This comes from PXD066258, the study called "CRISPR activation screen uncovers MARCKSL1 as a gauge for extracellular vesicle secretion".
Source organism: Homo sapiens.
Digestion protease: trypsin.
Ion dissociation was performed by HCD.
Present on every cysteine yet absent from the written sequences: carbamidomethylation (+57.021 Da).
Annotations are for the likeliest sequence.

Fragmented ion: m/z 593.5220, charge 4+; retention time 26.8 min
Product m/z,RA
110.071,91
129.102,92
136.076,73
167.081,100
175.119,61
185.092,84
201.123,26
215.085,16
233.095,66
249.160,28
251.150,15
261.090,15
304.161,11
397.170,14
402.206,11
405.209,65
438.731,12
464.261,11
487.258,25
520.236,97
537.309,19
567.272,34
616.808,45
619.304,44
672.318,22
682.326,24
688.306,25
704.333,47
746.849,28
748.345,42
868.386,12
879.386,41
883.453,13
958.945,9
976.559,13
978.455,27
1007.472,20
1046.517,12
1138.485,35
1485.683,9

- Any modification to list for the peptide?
  Negative.

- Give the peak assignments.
  y1 at 175.119, y2 at 304.161, y3 at 405.209, y4 at 520.236, y5 at 619.304, y6 at 748.345, y7 at 879.386, y8 at 978.455, y9 at 1138.485, y12 at 1485.683, y16^2 at 958.945, y17^2 at 1007.472, y18^3 at 704.333, b2 at 261.090, b13^2 at 746.849, b8-18 at 868.386, b12-18^2 at 688.306, a2 at 233.095, int(PS-18) at 167.081, int(PS) at 185.092, int(LH) at 251.150, int(PPSD) at 397.170, immonium H at 110.071

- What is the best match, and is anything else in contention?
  {"EMPPSDKTPLHCVMEVDTER": "99%"}

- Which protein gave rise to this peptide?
  ATP-binding cassette sub-family F member 2 (ABCF2, Q9UG63), residues 150 to 169.

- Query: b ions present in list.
  b2 and b13.

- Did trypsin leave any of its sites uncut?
  1 found, after K7.

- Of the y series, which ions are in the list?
  y1, y2, y3, y4, y5, y6, y7, y8, y9, y12, y16, y17 and y18.